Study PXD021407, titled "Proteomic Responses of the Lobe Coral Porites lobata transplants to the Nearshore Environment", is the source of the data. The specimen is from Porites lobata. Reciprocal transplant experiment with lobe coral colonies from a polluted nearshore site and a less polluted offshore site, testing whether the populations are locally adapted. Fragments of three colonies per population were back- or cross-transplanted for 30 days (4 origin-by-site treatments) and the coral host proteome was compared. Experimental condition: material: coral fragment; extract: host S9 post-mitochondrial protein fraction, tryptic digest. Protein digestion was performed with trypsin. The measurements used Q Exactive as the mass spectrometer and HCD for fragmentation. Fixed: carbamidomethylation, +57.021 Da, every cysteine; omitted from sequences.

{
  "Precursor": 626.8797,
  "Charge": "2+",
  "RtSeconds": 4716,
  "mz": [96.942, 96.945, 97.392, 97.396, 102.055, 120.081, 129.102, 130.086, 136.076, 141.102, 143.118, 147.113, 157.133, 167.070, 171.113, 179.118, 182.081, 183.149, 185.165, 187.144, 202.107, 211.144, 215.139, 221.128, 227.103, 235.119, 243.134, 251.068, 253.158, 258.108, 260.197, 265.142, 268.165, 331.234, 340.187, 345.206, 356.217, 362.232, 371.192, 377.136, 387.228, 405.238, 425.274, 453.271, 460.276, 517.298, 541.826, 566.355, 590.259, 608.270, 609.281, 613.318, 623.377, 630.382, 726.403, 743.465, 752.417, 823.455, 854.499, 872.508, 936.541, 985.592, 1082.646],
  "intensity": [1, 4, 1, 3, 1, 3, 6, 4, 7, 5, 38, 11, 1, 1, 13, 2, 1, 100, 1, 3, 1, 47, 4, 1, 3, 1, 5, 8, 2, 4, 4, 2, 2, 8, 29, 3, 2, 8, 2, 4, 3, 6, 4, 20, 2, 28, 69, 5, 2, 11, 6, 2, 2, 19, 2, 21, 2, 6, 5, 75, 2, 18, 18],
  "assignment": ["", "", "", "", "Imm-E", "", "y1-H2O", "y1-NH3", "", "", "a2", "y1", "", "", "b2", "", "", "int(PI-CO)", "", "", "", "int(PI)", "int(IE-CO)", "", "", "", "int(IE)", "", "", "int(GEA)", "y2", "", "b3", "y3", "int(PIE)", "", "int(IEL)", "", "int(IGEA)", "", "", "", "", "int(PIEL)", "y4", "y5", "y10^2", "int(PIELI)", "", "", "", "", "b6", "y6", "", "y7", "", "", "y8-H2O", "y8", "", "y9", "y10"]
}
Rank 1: AVPIELIGEALK (confidence 99%)
Modifications: none | Monoisotopic mass: 1251.7438 Da | Mass error: +0.8 ppm | Share of listed intensity explained: 83% | Cleavages seen: 10 of 11 | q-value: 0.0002 | Protein: Enoyl reductase (ER) domain-containing protein (PLOB_00011468, A0ABN8QZ56) | Location: 318-329 | Protein's organism: Porites lobata | Neutral mass: 1251.745 Da